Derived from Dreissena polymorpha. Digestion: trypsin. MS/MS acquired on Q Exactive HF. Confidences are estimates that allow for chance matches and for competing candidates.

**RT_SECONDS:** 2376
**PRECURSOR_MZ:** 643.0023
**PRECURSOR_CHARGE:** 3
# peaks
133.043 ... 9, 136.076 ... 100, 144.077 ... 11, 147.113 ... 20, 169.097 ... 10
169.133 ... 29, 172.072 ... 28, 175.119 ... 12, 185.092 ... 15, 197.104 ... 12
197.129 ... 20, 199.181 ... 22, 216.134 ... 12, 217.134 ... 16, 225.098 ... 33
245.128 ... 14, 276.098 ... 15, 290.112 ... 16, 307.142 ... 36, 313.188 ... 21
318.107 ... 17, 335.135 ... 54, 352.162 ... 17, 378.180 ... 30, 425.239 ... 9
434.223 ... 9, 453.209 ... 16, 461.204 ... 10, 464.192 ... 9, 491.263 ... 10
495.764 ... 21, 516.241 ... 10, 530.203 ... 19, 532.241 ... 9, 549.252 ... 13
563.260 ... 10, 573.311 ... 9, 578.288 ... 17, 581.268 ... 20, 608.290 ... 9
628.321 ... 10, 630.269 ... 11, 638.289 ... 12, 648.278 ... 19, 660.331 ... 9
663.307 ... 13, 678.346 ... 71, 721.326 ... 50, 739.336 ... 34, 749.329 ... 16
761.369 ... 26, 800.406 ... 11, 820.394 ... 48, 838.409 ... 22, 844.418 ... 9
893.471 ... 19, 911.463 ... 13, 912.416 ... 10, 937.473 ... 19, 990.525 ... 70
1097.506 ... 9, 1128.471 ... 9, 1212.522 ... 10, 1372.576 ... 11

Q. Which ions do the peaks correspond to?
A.
m/z 147.113: y1 +K
m/z 434.223: y4 +SAE
m/z 678.346: y6 +PF
m/z 893.471: y8 +SK
m/z 990.525: y9 +P
m/z 495.764: y9^2
m/z 352.162: b3 +(ac)-ATH
m/z 453.209: b4 +T
m/z 581.268: b5 +Q
m/z 638.289: b6 +G
m/z 739.336: b7 +T
m/z 838.409: b8 +V
m/z 937.473: b9 +V
m/z 660.331: y6-H2O
m/z 563.260: b5-H2O
m/z 721.326: b7-H2O
m/z 820.394: b8-H2O
m/z 313.188: internal-PSK
m/z 532.241: internal-PFSAE

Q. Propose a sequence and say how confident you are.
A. (ac)-ATHTQGTVVPSKPFSAEK
Estimated confidence: almost certain
Also possible: n/a